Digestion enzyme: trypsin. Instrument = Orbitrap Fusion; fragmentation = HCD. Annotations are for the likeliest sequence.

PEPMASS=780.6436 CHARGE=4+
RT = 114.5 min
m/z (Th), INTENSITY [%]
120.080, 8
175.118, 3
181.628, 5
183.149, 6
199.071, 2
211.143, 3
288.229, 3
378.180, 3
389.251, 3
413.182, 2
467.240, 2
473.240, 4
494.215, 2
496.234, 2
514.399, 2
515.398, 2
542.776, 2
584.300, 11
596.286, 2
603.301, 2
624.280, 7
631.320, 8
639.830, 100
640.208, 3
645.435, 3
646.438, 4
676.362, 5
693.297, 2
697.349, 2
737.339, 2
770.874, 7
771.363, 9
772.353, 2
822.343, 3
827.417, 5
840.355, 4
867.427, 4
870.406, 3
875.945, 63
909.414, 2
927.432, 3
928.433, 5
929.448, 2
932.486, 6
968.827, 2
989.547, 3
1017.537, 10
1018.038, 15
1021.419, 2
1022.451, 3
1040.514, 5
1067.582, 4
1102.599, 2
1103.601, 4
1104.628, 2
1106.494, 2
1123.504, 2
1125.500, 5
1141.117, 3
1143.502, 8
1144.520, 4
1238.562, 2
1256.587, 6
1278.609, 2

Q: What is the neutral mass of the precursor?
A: It comes to 3118.545 Da, via (m/z − 1.00728) × 4.

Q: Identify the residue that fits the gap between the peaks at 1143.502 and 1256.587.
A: They sit 113.085 apart, and that matches leucine or isoleucine (L/I) (residue mass 113.084).

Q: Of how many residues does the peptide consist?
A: Length: 28 residues.

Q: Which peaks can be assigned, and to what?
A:
175.118 y1
389.251 y3
676.362 y6
928.433 y8
542.776 y9++
639.830 y11++
697.349 y12++
770.874 y13++
827.417 y14++
875.945 y15++
584.300 y15+++
932.486 y16++
1017.537 y18++
840.355 b8
1143.502 b11
1256.587 b12
631.320 y11-NH3++
867.427 y15-NH3++
199.071 b2-H2O
693.297 b7-H2O
822.343 b8-H2O
1125.500 b11-H2O
1040.514 precursor+++
183.149 LP-CO internal
211.143 LP internal
413.182 PWE internal
473.240 PLFD internal
603.301 PPRHD internal
624.280 PGGPWE internal
120.080 Imm-F
1018.038 y18++ 13C

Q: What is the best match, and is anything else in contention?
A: ESPGGPWEFVGLLPLFDPPRHDSAETIR (confidence 0.99)